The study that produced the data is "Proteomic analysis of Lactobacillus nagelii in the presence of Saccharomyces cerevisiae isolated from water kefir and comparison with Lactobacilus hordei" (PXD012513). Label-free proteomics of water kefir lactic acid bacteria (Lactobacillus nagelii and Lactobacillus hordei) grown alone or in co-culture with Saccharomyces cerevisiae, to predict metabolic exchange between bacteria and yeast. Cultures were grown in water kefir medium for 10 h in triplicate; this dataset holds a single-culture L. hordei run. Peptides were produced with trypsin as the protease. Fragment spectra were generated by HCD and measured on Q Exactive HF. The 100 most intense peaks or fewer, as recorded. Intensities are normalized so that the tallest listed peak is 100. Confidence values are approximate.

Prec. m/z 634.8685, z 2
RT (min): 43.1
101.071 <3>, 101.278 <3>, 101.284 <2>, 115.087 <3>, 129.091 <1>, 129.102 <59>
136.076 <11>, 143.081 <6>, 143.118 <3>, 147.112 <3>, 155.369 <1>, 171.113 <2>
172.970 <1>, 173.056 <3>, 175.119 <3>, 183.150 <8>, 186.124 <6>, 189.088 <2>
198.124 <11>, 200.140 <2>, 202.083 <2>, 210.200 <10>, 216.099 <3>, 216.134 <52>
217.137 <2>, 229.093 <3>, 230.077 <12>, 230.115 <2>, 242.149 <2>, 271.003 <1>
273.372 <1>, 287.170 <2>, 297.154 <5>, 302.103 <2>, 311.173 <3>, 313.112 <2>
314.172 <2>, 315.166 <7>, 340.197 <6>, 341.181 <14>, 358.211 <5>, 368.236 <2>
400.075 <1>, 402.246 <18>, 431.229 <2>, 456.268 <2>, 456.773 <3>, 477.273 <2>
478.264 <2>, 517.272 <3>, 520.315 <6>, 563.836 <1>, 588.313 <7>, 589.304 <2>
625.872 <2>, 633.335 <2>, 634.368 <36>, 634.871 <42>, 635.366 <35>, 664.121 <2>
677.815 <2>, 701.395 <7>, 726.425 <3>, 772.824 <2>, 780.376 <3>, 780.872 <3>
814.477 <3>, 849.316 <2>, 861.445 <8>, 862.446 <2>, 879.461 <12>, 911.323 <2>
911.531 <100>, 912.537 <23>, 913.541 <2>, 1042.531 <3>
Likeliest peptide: AASKPIIADGGIR
Confidence: 0.99
Modifications: none
Elemental formula: C55H97N17O17
Theoretical neutral mass: 1267.7248 Da
Error: -1.9 ppm
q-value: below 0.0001
Residues the ladder does not order: G10-I12
Interpreted peaks: 911.531 y9, 216.134 internal SK, 634.871 p++, 912.537 y9 13C, 402.246 y4, 341.181 b4-NH3, 230.077 internal DGG, 198.124 internal SK-H2O, 588.313 y6, 701.395 y7, 143.081 b2, 340.197 b4-H2O, 520.315 y10++, 358.211 b4, 814.477 y8, 175.119 y1, 143.118 internal GI-CO, 517.272 y5, 173.056 internal DG, 456.773 y9++ 13C, 115.087 a2, 456.268 y9++, 171.113 internal GI, 913.541 y9 13C2, 230.115 b3, 287.170 internal ASK, 217.137 internal SK 13C, 563.836 y11++